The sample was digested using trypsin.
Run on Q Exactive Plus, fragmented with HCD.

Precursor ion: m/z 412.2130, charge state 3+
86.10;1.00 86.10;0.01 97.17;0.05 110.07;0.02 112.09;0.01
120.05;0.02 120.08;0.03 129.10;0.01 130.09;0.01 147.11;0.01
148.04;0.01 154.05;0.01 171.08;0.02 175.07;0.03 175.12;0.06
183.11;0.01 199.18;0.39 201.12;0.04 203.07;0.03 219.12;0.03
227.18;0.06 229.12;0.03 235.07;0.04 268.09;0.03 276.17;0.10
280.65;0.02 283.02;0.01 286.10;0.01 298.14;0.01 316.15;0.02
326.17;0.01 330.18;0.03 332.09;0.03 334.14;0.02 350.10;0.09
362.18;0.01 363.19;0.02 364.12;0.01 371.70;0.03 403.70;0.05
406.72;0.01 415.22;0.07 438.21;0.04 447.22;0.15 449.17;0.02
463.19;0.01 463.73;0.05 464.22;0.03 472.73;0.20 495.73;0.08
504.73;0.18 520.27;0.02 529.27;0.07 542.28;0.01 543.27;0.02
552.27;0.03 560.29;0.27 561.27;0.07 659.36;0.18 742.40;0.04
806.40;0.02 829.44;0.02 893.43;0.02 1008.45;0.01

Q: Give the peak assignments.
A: 175.12 is y1 +R | 276.17 is y2 +T | 560.29 is y4 +FH | 280.65 is y4^2 | 659.36 is y5 +V | 330.18 is y5^2 | 806.40 is y6 +M[+15.9949] | 403.70 is y6^2 | 893.43 is y7 +S | 447.22 is y7^2 | 1008.45 is y8 +D | 504.73 is y8^2 | 227.18 is b2 +LL | 542.28 is y4-18 | 543.27 is y4-17 | 742.40 is y6-64 | 371.70 is y6-64^2 | 829.44 is y7-64 | 415.22 is y7-64^2 | 438.21 is y7-18^2 | 472.73 is y8-64^2 | 495.73 is y8-18^2 | 552.27 is y9-18^2 | 199.18 is a2 | 175.07 is int. DS-28 | 201.12 is int. LD-28 | 203.07 is int. DS | 229.12 is int. LD | 235.07 is int. SM[+15.9949] | 298.14 is int. LDS-18 | 316.15 is int. LDS | 332.09 is int. DSM[+15.9949]-18 | 334.14 is int. SM[+15.9949]V | 350.10 is int. DSM[+15.9949] | 449.17 is int. DSM[+15.9949]V | 463.19 is int. LDSM[+15.9949] | 86.10 is imm L/I | 110.07 is imm H | 112.09 is imm R-17 | 120.08 is imm F

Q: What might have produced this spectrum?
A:
  LLDSM[+15.9949]VFHTR: 0.99

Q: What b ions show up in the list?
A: b2.

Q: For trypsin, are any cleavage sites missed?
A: Zero.

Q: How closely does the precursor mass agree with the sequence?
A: The error is -0.3 ppm relative to the theoretical m/z of 412.2131.

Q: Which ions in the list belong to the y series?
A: y1, y2, y4, y5, y6, y7 and y8.